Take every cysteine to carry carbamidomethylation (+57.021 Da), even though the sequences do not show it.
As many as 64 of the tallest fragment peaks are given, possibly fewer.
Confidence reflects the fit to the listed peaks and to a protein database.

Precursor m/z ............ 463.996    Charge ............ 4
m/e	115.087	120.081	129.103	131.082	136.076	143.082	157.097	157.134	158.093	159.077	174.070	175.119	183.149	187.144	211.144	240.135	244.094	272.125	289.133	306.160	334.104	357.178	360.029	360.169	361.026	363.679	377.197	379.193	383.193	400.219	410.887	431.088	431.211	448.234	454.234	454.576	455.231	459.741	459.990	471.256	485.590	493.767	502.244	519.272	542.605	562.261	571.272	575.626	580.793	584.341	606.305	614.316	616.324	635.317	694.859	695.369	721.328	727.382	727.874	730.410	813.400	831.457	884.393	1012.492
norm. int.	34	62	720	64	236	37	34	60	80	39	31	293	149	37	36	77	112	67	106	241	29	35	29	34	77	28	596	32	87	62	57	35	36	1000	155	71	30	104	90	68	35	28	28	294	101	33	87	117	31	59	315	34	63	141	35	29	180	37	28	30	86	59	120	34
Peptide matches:
1. KVGDALKEKYDSAAAMR [firm, 99%]
Modifications: none
Formula: C79H133N23O26S
Intensity explained: 84%
Backbone bonds with an ion: 15 of 16
Source protein: Protein Wnt-5a (WNT5A, P41221)
Protein positions: 261-277
Taxon: Homo sapiens
Precursor neutral mass: 1851.955 Da
Order not fixed by the main ion series: G3-D4
Identified fragments:
115.087 → int. AA-CO
129.103 → int. VG-CO
131.082 → int. SA-CO
136.076 → imm. Y
143.082 → int. AA
157.097 → int. VG
158.093 → y1-NH3
159.077 → int. SA
175.119 → y1
211.144 → b2-NH3
244.094 → int. GDA
272.125 → int. VGD
289.133 → y2-NH3
306.160 → y2
357.178 → int. GDAL
360.169 → y3-NH3
377.197 → y3
383.193 → b4-NH3
400.219 → b4
431.211 → y4-NH3
448.234 → y4
454.234 → b5-NH3
459.741 → prec-NH3(4+)
459.990 → prec-NH3(4+) M+1
471.256 → b5
502.244 → y5-NH3
519.272 → y5
542.605 → y15(3+)
562.261 → y10-H2O(2+)
571.272 → y10(2+)
575.626 → y16(3+)
584.341 → b6
606.305 → y6
635.317 → y11(2+)
694.859 → b13-NH3(2+)
721.328 → y7
727.382 → y13(2+)
813.400 → y15(2+)
884.393 → y8
1012.492 → y9

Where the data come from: The sample was obtained from Homo sapiens. Protease used: trypsin. Note that fragmentation was by HCD.